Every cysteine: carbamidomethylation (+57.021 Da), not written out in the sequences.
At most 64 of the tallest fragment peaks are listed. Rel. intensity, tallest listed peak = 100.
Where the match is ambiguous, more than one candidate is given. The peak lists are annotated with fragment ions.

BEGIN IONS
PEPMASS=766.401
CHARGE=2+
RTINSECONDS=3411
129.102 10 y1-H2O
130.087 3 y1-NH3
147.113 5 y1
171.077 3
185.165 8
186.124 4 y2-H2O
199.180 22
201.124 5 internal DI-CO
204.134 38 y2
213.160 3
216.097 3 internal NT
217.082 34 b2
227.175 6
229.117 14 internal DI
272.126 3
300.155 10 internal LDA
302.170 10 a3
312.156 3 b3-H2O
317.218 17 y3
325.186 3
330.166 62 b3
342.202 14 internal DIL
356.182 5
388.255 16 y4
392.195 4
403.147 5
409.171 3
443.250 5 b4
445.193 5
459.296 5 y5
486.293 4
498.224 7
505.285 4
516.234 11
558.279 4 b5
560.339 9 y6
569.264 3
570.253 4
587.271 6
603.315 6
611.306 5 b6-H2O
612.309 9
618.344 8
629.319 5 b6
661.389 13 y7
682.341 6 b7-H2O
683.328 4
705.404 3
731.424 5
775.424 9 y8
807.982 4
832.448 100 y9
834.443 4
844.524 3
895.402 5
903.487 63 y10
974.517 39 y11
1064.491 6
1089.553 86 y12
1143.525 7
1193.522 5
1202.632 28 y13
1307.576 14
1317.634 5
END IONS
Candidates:
- TDILDAAGNTTAAIGK [99%]
PTMs: none | Chemical formula: C64H110N18O25 | Calculated monoisotopic mass: 1530.7890 Da | Intensity explained: 76% | Cleavages seen: 14 of 15 | Species: Plasmodium falciparum | Observed mass: 1530.787 Da
Probably mixed in: IINEDDESLLNMK [z=2] - b2 227.175, y3 392.195, y7 834.443, y9 1064.491, y11 1307.576

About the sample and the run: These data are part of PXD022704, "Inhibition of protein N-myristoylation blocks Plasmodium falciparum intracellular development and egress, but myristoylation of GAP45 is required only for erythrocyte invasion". Sampled organism(s): Plasmodium falciparum 3D7. Recorded for this sample: strain: 3D7; material: schizont-stage parasites (saponin-lysed infected erythrocytes); treatment: vehicle (DMSO); time: 11 hours labelling, 34 to 45 hours post-invasion; medium: RPMI 1640 with Albumax II; extract: YnMyr-labelled proteins, neutravidin enriched. Digested with trypsin. These spectra were measured on Q Exactive.